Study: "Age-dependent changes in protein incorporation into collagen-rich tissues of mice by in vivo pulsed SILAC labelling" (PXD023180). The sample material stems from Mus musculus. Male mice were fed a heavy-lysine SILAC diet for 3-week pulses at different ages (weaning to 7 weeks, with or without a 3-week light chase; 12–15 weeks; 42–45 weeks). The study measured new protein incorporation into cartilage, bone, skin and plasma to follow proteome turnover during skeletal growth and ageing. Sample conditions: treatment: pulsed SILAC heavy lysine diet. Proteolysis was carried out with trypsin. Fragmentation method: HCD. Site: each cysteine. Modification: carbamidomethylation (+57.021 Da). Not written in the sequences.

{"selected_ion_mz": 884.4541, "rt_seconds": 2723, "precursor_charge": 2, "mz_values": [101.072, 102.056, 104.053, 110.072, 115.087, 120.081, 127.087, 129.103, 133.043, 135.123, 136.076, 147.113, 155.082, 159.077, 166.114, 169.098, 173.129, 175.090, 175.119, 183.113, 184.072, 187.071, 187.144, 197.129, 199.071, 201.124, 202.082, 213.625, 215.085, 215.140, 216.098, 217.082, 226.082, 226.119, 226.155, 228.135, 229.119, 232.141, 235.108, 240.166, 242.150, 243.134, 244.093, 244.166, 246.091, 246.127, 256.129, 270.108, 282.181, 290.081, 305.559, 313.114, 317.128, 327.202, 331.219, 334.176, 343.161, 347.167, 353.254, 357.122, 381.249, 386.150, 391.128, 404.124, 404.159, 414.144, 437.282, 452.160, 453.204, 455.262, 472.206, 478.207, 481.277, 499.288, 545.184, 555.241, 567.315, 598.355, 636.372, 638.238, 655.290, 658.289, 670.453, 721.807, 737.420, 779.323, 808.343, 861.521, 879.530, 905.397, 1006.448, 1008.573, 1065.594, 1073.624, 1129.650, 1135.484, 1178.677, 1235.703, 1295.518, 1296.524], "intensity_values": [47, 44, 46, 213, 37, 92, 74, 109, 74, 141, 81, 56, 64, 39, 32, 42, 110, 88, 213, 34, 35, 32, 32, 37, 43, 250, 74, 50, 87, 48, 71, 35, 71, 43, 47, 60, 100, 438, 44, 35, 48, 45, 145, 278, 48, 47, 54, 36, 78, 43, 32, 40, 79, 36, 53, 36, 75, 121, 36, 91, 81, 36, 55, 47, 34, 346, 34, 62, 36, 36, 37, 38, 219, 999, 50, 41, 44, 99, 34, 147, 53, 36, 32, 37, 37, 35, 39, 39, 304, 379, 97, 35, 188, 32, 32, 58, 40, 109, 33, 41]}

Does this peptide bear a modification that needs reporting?
None.

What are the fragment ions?
102.056,imm E
104.053,imm M
129.103,y1-H2O
147.113,y1
175.090,a2
226.155,y2-H2O
228.135,int GLG
244.166,y2
256.129,int PGT
282.181,int PAL
317.128,b3
327.202,y3-H2O
381.249,int PALV
386.150,b4-H2O
404.159,b4
481.277,y5-H2O
499.288,y5
598.355,y6
861.521,y9-H2O
879.530,y9
1008.573,y10
1065.594,y11
1178.677,y12
1235.703,y13

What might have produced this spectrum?
AMNSEGLGEPALVPGTPK
Match confidence: confident, 99%

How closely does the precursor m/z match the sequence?
With a calculated m/z of 884.4509, the error comes to +3.6 ppm.

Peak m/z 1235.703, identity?
The ion y13 gives the peak at m/z 1235.703; it corresponds to the last 13 residues (GLGEPALVPGTPK), charge 1+.

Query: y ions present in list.
y1, y2, y5, y6, y9, y10, y11, y12 and y13.